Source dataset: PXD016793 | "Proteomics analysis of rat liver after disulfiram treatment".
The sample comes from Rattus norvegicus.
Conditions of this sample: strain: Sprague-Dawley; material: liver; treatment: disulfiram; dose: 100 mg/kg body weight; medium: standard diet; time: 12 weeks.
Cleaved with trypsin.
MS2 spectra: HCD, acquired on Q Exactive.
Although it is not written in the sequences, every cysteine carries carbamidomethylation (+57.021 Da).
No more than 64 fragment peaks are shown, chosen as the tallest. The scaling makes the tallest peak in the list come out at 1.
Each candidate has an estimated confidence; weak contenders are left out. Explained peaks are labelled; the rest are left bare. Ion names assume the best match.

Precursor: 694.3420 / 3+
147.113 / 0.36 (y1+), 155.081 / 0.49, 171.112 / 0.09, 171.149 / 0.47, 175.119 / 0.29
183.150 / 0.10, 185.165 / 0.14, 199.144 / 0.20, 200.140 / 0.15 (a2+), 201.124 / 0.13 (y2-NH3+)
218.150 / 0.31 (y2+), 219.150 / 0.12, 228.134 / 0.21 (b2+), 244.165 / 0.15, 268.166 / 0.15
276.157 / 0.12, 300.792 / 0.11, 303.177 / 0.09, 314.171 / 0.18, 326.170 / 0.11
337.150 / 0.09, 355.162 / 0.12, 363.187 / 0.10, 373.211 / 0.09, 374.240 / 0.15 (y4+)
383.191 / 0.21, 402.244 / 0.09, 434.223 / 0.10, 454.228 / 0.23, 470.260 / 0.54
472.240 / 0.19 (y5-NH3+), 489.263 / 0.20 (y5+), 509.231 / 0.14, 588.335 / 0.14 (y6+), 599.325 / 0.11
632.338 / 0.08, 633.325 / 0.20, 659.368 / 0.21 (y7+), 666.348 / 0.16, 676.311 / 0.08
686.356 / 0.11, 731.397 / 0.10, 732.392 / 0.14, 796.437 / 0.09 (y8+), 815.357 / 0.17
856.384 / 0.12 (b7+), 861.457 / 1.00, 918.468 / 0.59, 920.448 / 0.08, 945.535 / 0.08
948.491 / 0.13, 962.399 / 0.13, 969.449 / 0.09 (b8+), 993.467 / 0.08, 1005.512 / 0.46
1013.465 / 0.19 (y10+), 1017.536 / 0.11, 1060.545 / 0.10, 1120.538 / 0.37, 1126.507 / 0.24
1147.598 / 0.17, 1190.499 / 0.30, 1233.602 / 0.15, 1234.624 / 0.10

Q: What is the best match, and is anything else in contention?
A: INM(ox)AHLCIVGCHAVN(deam)GVAK
Certainty: 0.95

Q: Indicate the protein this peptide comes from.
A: Glycogen phosphorylase, liver form (Pygl, P09811), residues 440 to 458.

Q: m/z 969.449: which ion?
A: The peak at m/z 969.449 is the ion b8+, which here means the first 8 residues (INMAHLCI), charge 1+.

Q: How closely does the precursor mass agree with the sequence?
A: The theoretical value, m/z 694.3412, yields a relative error of +1.2 ppm.